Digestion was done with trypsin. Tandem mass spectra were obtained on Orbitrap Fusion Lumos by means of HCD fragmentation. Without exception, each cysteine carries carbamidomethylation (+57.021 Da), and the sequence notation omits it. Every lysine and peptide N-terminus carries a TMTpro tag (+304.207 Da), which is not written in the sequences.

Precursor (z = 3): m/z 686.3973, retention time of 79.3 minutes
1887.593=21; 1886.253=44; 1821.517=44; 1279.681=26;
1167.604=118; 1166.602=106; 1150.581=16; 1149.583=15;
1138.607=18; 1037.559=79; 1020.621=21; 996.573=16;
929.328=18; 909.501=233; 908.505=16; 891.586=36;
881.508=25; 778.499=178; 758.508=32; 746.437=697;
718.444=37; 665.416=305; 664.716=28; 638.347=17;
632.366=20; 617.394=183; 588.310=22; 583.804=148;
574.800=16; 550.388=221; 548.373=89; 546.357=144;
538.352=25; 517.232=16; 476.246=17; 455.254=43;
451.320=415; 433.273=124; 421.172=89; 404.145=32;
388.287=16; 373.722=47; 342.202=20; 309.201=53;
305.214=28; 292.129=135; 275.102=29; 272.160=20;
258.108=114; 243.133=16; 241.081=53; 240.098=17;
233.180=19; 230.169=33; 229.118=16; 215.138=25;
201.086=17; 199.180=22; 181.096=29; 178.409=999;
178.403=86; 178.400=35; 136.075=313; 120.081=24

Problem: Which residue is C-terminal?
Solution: Lysine, i.e. K.

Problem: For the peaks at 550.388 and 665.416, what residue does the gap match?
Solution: gap=115.028; residue=aspartate (D); residue mass=115.027

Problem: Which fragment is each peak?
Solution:
136.08	Imm-Y
201.09	internal AE
215.14	internal EL-CO
229.12	internal LD
240.10	internal QE-H2O
243.13	internal EL
258.11	internal QE
292.13	internal YQ
305.21	tag ion
342.20	internal LLD
421.17	internal EYQ
433.27	b1
451.32	y1
546.36	b2
550.39	y2
617.39	b3
665.42	y3
718.44	a4
746.44	b4
778.50	y4
881.51	a5
891.59	y5
909.50	b5
1020.62	y6
1037.56	b6
1138.61	a7
1149.58	b7-NH3
1150.58	b7-NH3 13C
1166.60	b7
1167.60	b7 13C
1279.68	b8

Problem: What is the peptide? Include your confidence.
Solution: QLAEYQELLDVK
How sure: near certain, 99%

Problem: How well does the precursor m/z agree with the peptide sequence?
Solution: The mass error is 0.0 ppm, as the calculated m/z is 686.3973.